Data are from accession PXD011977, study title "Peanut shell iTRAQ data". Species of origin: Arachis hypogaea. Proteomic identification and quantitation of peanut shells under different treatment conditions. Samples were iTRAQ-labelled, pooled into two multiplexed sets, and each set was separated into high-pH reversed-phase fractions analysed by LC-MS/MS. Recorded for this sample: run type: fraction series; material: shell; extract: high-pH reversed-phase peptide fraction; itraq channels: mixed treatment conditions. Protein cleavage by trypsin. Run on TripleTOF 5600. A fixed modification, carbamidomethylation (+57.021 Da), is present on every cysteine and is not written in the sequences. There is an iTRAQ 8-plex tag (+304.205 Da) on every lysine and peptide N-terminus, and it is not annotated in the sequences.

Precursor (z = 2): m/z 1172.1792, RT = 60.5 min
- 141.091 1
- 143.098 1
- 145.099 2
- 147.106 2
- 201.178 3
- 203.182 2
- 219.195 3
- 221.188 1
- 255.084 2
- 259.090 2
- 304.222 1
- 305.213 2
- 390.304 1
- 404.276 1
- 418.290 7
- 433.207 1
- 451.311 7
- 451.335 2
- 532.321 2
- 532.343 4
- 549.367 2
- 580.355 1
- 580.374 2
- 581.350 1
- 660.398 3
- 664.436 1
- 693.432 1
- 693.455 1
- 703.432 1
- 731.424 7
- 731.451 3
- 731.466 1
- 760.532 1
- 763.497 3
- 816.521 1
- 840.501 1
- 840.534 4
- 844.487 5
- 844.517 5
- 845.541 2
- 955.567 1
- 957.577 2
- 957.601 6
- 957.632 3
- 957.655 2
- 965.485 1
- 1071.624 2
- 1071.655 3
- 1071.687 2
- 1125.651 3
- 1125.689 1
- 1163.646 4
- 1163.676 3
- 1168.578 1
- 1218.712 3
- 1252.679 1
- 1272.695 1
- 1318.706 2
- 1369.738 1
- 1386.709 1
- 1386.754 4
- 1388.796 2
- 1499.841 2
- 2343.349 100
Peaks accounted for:
mz,ion
305.21,tag ion
390.30,a1
418.29,b1
433.21,int. FGLD
451.31,y1
532.34,b2
580.36,y2
660.40,b3
693.46,y3
731.42,b4
816.52,a5
840.50,y4
844.52,b5
957.60,b6
1071.66,b7
1125.65,y7
1163.68,precursor-NH3++
1218.71,b8
1272.70,y8
1369.74,y9-NH3
1386.75,y9
1388.80,b10
1499.84,y10
2343.35,precursor
Match: LNQALINFGLDFLEK
Match probability: 99%
Other possibilities: n/a
Matched intensity: 69%
Backbone bonds with an ion: 13 of 14
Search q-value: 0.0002